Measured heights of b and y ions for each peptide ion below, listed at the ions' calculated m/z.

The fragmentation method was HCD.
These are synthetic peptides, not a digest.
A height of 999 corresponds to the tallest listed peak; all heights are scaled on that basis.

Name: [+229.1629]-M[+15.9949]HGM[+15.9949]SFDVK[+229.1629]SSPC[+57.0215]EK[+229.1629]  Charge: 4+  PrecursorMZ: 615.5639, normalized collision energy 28
[286.147, 143] <b3++>
[359.664, 428] <b4++>
[376.276, 285] <y1>
[381.704, 999] <y4++>
[403.180, 285] <b5++>
[505.318, 285] <y2>
[508.597, 285] <b9+++>
[514.265, 143] <b2>
[534.228, 285] <b7++>
[537.607, 285] <b10+++>
[566.618, 571] <b11+++>
[647.365, 285] <y7++>
[665.349, 143] <y3>
[696.900, 285] <y8++>
[754.413, 428] <y9++>
[762.402, 999] <y4>
[827.947, 143] <y10++>
[849.434, 285] <y5>
[871.463, 428] <y11++>

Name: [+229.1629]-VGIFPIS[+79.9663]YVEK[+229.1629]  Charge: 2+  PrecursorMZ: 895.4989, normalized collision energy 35
[329.239, 490] <b1>
[376.276, 579] <y1>
[386.260, 549] <b2>
[499.344, 969] <b3>
[505.318, 310] <y2>
[604.387, 160] <y3>
[646.413, 999] <b4>
[743.465, 50] <b5>
[767.450, 160] <y4>
[856.549, 120] <b6>
[1144.585, 50] <y7>

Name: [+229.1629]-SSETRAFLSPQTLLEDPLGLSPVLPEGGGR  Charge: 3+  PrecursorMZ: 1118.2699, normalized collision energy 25
[881.484, 166] <y9>
[1003.026, 999] <b16++>
[1193.147, 166] <b20++>
[1236.663, 166] <b21++>
[1348.758, 500] <y14>

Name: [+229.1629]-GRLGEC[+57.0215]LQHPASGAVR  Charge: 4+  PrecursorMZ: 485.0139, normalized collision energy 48
[175.119, 799] <y1>
[222.150, 67] <b2++>
[274.187, 67] <y2>
[307.203, 67] <b4++>
[329.188, 33] <y7++>
[345.224, 33] <y3>
[371.724, 599] <b5++>
[397.717, 33] <y8++>
[402.246, 233] <y4>
[443.293, 33] <b2>
[451.739, 766] <b6++>
[489.278, 866] <y5>
[508.281, 233] <b7++>
[560.315, 999] <y6>
[572.311, 433] <b8++>
[640.840, 67] <b9++>
[657.368, 566] <y7>
[742.441, 133] <b5>
[794.427, 67] <y8>
[902.472, 67] <b6>
[1015.556, 67] <b7>
[1143.614, 67] <b8>

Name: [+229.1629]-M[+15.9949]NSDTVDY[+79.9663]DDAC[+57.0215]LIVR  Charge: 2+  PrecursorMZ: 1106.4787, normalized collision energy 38
[175.119, 569] <y1>
[274.187, 180] <y2>
[377.206, 110] <b1>
[387.271, 120] <y3>
[491.249, 50] <b2>
[500.355, 120] <y4>
[660.386, 70] <y5>
[693.307, 70] <b4>
[731.423, 999] <y6>
[794.355, 60] <b5>
[846.450, 500] <y7>
[893.424, 100] <b6>
[961.477, 60] <y8>
[1008.451, 70] <b7>
[1204.507, 290] <y9>
[1319.534, 100] <y10>
[1418.602, 100] <y11>
[1519.650, 170] <y12>

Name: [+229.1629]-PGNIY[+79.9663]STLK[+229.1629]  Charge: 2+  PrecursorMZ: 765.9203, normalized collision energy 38
[376.276, 999] <y1>
[384.244, 140] <b2>
[489.360, 160] <y2>
[498.287, 260] <b3>
[590.407, 100] <y3>
[611.371, 120] <b4>
[677.440, 150] <y4>
[854.401, 70] <b5>
[920.469, 100] <y5>
[941.433, 50] <b6>
[1033.553, 60] <y6>
[1042.481, 30] <b7>
[1147.596, 40] <y7>
[1155.565, 120] <b8>

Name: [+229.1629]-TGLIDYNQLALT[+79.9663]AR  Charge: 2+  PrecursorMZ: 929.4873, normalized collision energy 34
[175.119, 509] <y1>
[246.156, 799] <y2>
[331.218, 310] <b1>
[388.239, 250] <b2>
[501.323, 569] <b3>
[611.291, 40] <y5>
[614.407, 370] <b4>
[724.375, 30] <y6>
[729.434, 999] <b5>
[892.498, 200] <b6>
[1006.541, 200] <b7>
[1129.540, 80] <y9>
[1134.599, 290] <b8>
[1247.683, 200] <b9>
[1318.720, 210] <b10>
[1431.804, 60] <b11>

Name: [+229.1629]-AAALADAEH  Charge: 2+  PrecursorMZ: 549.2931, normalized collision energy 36
[156.077, 999] <y1>
[285.119, 40] <y2>
[301.207, 20] <b1>
[356.156, 30] <y3>
[372.244, 30] <b2>
[443.282, 50] <b3>
[556.366, 70] <b4>
[627.403, 40] <b5>
[742.430, 170] <b6>
[813.467, 90] <b7>
[942.509, 150] <b8>

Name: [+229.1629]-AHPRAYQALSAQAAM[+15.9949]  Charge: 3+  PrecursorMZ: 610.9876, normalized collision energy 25
[166.053, 999] <y1>
[237.090, 539] <y2>
[301.207, 10] <b1>
[308.127, 190] <y3>
[436.186, 30] <y4>
[438.266, 20] <b2>
[507.223, 10] <y5>
[527.293, 30] <b7++>
[562.812, 60] <b8++>
[594.255, 10] <y6>
[619.354, 190] <b9++>
[662.870, 140] <b10++>
[698.388, 190] <b11++>
[762.418, 589] <b12++>
[797.936, 609] <b13++>
[833.455, 579] <b14++>